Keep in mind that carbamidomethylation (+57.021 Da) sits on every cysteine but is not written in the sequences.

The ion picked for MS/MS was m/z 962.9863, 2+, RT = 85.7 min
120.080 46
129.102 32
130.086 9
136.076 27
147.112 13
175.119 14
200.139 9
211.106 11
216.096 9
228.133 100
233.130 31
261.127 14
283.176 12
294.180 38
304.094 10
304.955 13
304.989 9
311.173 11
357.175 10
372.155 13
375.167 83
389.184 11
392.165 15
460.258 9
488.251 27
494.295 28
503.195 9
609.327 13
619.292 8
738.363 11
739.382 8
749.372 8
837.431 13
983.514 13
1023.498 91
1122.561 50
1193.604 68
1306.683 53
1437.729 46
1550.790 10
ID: VQM(ox)IMLAVGEVEDSIFK, probability 99%
PTMs: oxidation on M3; Calculated monoisotopic mass: 1923.9686 Da; Precursor error: -5.5 ppm; Bonds covered: 13 of 16; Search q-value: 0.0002; Protein: 5'-3' exoribonuclease 2 (Xrn2, Q9DBR1); Position in protein: 389-405; Protein's organism: Mus musculus; Measured neutral mass: 1923.958 Da; Order taken from the database: V1-Q2, G9-E10, S14-I15
Peak annotations:
b2 228.133
y9 1023.498
b3 375.167
y11 1193.604
y12 1306.683
y10 1122.561
y13 1437.729
immonium F 120.080
y2 294.180
y1-H2O 129.102
int. M(ox)I-CO 233.130
y4 494.295
b4 488.251
int. M(ox)IM 392.165
int. M(ox)I 261.127
y5 609.327
y7 837.431
y1 147.112
b2-NH3 211.106
b3-CH4SO 311.173
int. QM(ox)I 389.184
y6 738.363
int. AVGE 357.175
y1-NH3 130.086
a2 200.139
a4 460.258
b5 619.292

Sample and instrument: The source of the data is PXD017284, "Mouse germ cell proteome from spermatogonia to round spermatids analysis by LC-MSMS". Species of origin: Mus musculus. Recorded for this sample: material: male germ cells; fraction: fraction 3. enzyme=trypsin. Instrument and fragmentation method: Q Exactive HF, HCD.